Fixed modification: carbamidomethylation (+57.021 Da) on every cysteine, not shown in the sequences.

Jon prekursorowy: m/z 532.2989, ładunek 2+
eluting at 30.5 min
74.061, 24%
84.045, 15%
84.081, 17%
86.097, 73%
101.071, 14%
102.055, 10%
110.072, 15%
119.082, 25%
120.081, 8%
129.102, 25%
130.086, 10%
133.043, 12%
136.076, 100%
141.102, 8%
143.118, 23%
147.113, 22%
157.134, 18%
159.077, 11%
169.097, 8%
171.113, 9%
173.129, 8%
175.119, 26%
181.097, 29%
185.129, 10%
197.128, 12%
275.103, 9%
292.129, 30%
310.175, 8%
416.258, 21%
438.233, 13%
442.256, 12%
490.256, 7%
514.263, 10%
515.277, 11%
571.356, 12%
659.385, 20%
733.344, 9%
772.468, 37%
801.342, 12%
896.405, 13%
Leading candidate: YQINELRK
Confidence in the match: 90%
Lower-ranked matches: none
Modifications: none; Theoretical neutral mass: 1062.5822 Da; Mass error: +1.0 ppm; Bond coverage: 3 of 7; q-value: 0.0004; Precursor neutral mass: 1062.583 Da; Order not shown by the fragments: Y1-Q2, N4-R7
Peak identities: 84.05 = E-H2O immonium, 84.08 = K-NH3 immonium, 86.10 = L/I immonium, 101.07 = Q immonium, 102.06 = E immonium, 129.10 = y1-H2O, 130.09 = y1-NH3, 136.08 = Y immonium, 147.11 = y1, 275.10 = b2-NH3, 292.13 = b2, 442.26 = y7-NH3^2, 659.39 = y5, 772.47 = y6

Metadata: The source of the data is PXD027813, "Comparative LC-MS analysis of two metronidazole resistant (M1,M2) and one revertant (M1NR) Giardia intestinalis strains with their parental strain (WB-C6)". The specimen is from Giardia lamblia ATCC 50803. Trophozoites grown to 80% confluence in TYI-S-33, PBS-washed pellets lysed in octyl glucopyranoside/6 M urea, reduced, alkylated, on-filter trypsin digest; label-free 150 min C18 reversed-phase gradient on Q Exactive Plus Orbitrap. The sample: material: trophozoite cells; medium: TYI-S-33; strain: WB-C6; genotype: parental, metronidazole sensitive. Enzymatic digestion was performed using trypsin. MS/MS on Q Exactive Plus, fragmentation by HCD.